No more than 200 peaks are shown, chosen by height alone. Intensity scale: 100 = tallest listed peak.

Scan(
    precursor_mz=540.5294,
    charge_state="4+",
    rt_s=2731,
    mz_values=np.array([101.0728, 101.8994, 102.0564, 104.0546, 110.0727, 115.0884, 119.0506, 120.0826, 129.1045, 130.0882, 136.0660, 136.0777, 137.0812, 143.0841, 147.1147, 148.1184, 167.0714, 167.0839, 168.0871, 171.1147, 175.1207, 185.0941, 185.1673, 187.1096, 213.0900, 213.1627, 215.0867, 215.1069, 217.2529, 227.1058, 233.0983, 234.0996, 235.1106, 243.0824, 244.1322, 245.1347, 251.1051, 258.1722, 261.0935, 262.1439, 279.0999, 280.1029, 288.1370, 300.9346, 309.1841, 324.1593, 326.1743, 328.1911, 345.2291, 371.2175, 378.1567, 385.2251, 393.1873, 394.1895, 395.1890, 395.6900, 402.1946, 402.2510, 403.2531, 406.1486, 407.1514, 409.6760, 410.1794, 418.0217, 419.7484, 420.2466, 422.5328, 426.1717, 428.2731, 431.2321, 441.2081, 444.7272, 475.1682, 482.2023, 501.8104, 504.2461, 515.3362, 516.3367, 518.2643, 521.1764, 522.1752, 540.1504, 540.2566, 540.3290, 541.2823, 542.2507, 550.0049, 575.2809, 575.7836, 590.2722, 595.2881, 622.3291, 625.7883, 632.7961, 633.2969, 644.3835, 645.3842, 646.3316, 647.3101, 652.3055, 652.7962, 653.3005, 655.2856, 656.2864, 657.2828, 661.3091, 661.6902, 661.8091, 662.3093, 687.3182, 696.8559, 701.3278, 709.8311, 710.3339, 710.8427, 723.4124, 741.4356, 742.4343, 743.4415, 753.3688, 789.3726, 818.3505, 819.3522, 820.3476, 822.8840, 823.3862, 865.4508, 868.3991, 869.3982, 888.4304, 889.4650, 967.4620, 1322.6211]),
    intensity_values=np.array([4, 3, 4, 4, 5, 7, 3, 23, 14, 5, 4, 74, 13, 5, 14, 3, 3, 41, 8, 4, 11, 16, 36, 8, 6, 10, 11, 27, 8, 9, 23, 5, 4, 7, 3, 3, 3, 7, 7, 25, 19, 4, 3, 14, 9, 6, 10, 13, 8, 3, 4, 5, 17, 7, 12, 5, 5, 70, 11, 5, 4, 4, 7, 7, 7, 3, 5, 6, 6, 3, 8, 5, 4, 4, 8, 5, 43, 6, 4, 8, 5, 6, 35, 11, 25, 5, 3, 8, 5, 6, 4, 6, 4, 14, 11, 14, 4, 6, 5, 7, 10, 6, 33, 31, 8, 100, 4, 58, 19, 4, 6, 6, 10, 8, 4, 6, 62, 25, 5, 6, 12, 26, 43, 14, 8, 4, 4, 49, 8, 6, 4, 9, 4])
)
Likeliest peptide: AADSHLGHVFNDGPPELGGLR
Assignment confidence: very strong, 99%
Next best: none close
Mods: none | Chemical formula: C94H143N29O30 | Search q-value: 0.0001 | Taxon: Carnobacterium divergens
Ion assignments:
b13++	661.3091
y4	402.2510
y7	741.4356
b13++ isotope	661.8091
y5	515.3362
y7 isotope	742.4343
imm. F	120.0826
b13++ 2nd isotope	662.3093
y6	644.3835
b12++	632.7961
b8++	395.1890
b8	789.3726
y4 isotope	403.2531
b12++ isotope	633.2969
y1	175.1207
b14++	709.8311
b13-NH3++	652.7962
b11++	575.2809
b13+++	441.2081
b16++	822.8840
b14++ isotope	710.3339
y3	345.2291
y5++	258.1722
b7	652.3055
y8++	419.7484
a2	115.0884
y5 isotope	516.3367
y7-H2O	723.4124
internal PPE	324.1593
b13-NH3++ isotope	653.3005
b9	888.4304
b14-NH3++	701.3278
b2	143.0841
imm. H	110.0727
y7 2nd isotope	743.4415
b8++ isotope	395.6900
b9++	444.7272
y4-NH3	385.2251
b11++ isotope	575.7836
imm. E	102.0564
y6 isotope	645.3842
b16++ isotope	823.3862
b10++	518.2643
b6	595.2881
b5	482.2023
y8++ isotope	420.2466
y7++	371.2175
Likely co-fragmented peptide: IVDMAEGFAK [z=2] - y1 147.1147, b2 213.1627, b3 328.1911, y6 622.3291, y7 753.3688, y8 868.3991, y9 967.4620

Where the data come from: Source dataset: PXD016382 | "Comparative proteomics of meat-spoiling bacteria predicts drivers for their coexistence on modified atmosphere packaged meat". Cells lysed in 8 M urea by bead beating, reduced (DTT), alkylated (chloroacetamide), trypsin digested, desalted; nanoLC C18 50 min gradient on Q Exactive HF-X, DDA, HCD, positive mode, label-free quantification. Conditions of this sample: material: bacterial cells; medium: meat simulation medium; time: exponential growth phase. Peptides were produced with trypsin as the protease. Instrument: Q Exactive HF-X, HCD.